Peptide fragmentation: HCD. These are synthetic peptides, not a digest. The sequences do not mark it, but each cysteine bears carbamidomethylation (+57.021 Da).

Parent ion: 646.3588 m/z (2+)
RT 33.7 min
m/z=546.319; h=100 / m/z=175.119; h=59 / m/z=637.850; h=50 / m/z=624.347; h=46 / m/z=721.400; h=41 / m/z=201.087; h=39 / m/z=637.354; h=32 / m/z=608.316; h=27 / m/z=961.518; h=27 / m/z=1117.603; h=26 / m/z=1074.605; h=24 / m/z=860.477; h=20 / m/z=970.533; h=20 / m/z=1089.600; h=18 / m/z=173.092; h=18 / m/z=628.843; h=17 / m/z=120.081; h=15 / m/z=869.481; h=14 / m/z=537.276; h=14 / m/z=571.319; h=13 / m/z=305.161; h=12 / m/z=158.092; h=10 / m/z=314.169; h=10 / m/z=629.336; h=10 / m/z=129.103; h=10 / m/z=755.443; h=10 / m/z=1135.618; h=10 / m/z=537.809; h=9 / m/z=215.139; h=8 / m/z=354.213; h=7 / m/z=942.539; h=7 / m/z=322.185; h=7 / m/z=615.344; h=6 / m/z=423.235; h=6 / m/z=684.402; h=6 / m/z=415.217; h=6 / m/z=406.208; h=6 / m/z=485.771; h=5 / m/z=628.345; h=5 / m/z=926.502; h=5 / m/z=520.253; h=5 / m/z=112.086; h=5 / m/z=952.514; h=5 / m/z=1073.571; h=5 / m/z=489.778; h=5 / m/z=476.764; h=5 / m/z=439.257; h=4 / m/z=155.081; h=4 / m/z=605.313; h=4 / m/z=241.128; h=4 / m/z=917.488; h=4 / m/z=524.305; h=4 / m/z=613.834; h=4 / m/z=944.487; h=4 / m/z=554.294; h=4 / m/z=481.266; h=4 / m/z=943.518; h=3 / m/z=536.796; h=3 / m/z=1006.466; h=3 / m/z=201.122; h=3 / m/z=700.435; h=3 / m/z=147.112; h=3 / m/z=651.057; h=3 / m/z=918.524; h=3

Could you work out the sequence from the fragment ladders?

The precursor m/z of 646.3588 at charge 2+ translates to a neutral mass of 1290.703 Da.

From a start of water plus a proton (19.018), the y ions read from the C-terminal end:
y1 175.119: +156.101 = R
y2 322.185: +147.066 = F
y3 423.235: +101.050 = T
y4 537.276: +114.041 = N
y5 608.316: +71.040 = A
y6 721.400: +113.084 = L/I
Subtract the last y ion from the whole peptide (MH+): 570.31 = a gap, left open

In the b series, reading runs from the N-terminus and begins at a proton (1.007):
b2 201.087: +200.080 = a gap that may be A + E (this step gives no order)
b3 314.169: +113.082 = L/I
b4 415.217: +101.048 = T
b5 571.319: +156.102 = R
b6 684.402: +113.083 = L/I
b7 755.443: +71.041 = A
b8 869.481: +114.038 = N
b9 970.533: +101.052 = T
b10 1117.603: +147.070 = F
The whole peptide (MH+ - H2O) lies 156.10 above the last b ion, matching R

Combined: <200.080>LTRLANTFR. These steps give only the mass of each gap. L is written for L/I.

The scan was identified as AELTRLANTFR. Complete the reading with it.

AE weighs 200.080, for the gap of 200.080.
Its calculated mass is 1290.704 Da, and the precursor gives 1290.703.

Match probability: 99%
Fragment assignments: 546.319 is y9++ | 175.119 is y1 | 637.850 is parent-NH3++ | 721.400 is y6 | 201.087 is b2 | 637.354 is parent-H2O++ | 608.316 is y5 | 961.518 is y8-NH3 | 1117.603 is b10 | 1074.605 is y9-NH3 | 860.477 is y7-NH3 | 970.533 is b9 | 1089.600 is a10 | 173.092 is a2 | 120.081 is immonium F | 869.481 is b8 | 537.276 is y4 | 571.319 is b5 | 305.161 is y2-NH3 | 158.092 is y1-NH3 | 314.169 is b3 | 755.443 is b7 | 537.809 is y9-NH3++ | 215.139 is internal-LT | 942.539 is a9 | 322.185 is y2 | 423.235 is y3 | 684.402 is b6 | 415.217 is b4 | 406.208 is y3-NH3 | 485.771 is b9++ | 520.253 is y4-NH3 | 112.086 is immonium R-NH3 | 952.514 is b9-H2O | 489.778 is y8++ | 476.764 is b9-H2O++ | 439.257 is y7++ | 554.294 is b5-NH3 | 481.266 is y8-NH3++